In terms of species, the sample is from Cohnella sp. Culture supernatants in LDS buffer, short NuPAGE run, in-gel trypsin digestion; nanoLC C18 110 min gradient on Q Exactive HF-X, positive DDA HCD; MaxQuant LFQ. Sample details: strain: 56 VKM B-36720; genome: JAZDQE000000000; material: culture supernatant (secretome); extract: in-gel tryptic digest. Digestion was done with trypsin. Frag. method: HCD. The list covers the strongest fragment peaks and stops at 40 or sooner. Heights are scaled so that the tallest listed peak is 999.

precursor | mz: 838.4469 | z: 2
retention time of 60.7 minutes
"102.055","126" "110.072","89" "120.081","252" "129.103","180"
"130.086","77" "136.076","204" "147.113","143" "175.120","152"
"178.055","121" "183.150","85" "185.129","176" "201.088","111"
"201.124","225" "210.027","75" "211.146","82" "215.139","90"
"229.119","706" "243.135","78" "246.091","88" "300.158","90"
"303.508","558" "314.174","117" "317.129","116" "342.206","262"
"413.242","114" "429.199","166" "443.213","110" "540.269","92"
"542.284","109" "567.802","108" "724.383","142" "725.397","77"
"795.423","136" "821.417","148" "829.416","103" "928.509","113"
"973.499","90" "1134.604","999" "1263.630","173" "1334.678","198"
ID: VEIAEPLEALAETYK (confident)
Matched intensity: 68%; From protein: ABC transporter substrate-binding protein (KB449_10490, A0ABT6TEX3); Precursor neutral mass: 1674.879 Da
Interpreted peaks: 147.113 = y1, 540.269 = y4, 724.383 = y6, 795.423 = y7, 1134.604 = y10, 567.802 = y10(2+), 1263.630 = y11, 1334.678 = y12, 229.119 = b2, 342.206 = b3, 413.242 = b4, 542.284 = b5, 129.103 = y1-H2O, 130.086 = y1-NH3, 201.124 = a2, 183.150 = int PL-CO, 185.129 = int IA, 201.088 = int AE, 211.146 = int PL, 215.139 = int EI-CO, 243.135 = int EI, 314.174 = int EIA, 443.213 = int EIAE, 102.055 = E immonium, 136.076 = Y immonium